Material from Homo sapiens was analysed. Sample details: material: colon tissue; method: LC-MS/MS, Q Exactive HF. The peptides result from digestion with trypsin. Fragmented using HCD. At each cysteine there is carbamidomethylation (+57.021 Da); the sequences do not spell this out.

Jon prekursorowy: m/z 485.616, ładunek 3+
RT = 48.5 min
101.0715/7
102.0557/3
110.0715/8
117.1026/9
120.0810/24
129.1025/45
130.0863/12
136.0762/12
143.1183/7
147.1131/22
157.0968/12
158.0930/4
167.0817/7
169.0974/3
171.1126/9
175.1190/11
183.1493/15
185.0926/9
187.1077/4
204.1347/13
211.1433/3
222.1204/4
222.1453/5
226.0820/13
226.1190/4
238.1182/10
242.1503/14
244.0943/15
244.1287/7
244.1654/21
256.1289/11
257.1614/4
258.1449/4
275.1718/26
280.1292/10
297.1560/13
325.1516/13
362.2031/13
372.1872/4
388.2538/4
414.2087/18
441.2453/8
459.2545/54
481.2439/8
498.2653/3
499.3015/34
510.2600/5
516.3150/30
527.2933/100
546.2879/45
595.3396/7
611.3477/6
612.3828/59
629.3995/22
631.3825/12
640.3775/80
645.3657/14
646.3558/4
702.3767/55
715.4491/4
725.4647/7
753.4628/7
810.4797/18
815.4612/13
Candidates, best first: {"REAGLILGVSPSAGK": 0.99}
Modified residues: none
Molecular formula: C63H111N19O20
Theoretical neutral mass: 1453.8253 Da
Backbone bonds with an ion: 11 of 14
Protein's organism: Homo sapiens
Fragment annotation:
y_1 147.11
y_2 204.13
y_3 275.17
y_4 362.20
y_5 459.25
y_6 546.29
y_8 702.38
y_9 815.46
b_4 414.21
b_5 527.29
b_6 640.38
b_7 753.46
b_8 810.48
y_1-H2O 129.10
y_1-NH3 130.09
y_2-NH3 187.11
y_3-H2O 257.16
y_3-NH3 258.14
y_5-H2O 441.25
b_14-NH3++ 646.36
a_5 499.30
a_6 612.38
a_7 725.46
int GL-CO 143.12
int GV 157.10
int SP-H2O 167.08
int GL 171.11
int SP 185.09
int GVS-H2O 226.12
int PSA-H2O 238.12
int AGL 242.15
int GVS 244.13
int PSA 256.13
immonium E 102.06